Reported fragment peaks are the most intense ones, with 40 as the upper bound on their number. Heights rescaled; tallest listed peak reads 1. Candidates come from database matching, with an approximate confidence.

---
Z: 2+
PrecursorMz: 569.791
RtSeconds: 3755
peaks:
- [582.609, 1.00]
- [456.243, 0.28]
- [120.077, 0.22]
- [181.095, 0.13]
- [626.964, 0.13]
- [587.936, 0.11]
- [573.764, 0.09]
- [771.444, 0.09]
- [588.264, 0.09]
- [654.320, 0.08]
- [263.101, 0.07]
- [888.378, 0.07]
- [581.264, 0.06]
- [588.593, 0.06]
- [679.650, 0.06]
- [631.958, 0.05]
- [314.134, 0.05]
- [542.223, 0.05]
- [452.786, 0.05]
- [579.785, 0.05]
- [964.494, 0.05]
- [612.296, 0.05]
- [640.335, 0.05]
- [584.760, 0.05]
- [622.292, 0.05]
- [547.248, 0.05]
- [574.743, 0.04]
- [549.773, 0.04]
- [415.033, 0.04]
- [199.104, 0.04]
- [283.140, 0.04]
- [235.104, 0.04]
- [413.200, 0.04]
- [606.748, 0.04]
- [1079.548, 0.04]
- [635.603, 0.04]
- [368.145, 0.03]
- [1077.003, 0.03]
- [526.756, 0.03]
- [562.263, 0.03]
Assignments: {"y3": 368.145, "b6-H2O": 640.335, "b7": 771.444}
Sequence: GFKDPLIFDS
Reliability: toss-up
Neutral mass: 1137.567 Da

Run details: Taxon: Cuniculiplasma divulgatum. Sample details: strain: S5 (JCM 30642T); material: cells; medium: modified DSMZ medium 88. The digest was prepared with trypsin.